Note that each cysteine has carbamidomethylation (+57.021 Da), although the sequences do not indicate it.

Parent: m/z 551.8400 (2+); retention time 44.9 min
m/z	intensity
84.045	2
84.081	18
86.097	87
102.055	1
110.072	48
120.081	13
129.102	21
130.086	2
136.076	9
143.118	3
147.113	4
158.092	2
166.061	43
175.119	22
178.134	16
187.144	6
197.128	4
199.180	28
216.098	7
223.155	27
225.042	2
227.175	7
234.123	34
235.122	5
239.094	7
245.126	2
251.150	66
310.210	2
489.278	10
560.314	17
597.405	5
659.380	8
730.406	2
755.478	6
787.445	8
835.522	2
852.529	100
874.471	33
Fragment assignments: [(86.10, "immonium L/I"), (110.07, "immonium H"), (158.09, "y1-NH3"), (175.12, "y1"), (197.13, "internal-PV"), (223.16, "a2"), (251.15, "b2"), (310.21, "internal-PVL"), (597.41, "y5"), (755.48, "y7"), (852.53, "y8")]
Putative IDs:
  LHPSAPVLLR - 0.90
PTMs: none
Share of listed intensity explained: 54%
Backbone bonds with an ion: 4 of 9
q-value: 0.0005
Likely co-fragmented peptide: LLSGAVAGAVSR/2 at m/z 550.82, with b2 227.18, y5 489.28, y6 560.31, y7 659.38, y9 787.45, y10 874.47

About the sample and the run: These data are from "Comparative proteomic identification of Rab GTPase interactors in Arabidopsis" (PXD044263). Sample source (organism): Arabidopsis thaliana. Liquid-grown seedling roots treated with NAA; DTSSP crosslinking, microsome solubilisation in CHAPS, anti-GFP magnetic bead co-IP; short SDS-PAGE, in-gel trypsin digestion; C18 nanoLC 60 min gradient, Q Exactive HF, top-12 HCD. Recorded for this sample: strain: Col-0; material: roots; treatment: naphthyl acetic acid; dose: 5 µM; time: 3 days after treatment (17 days growth); medium: 0.3x Murashige and Skoog, 1% sucrose, liquid; extract: anti-GFP co-immunoprecipitation of crosslinked microsomes. The peptides result from digestion with trypsin.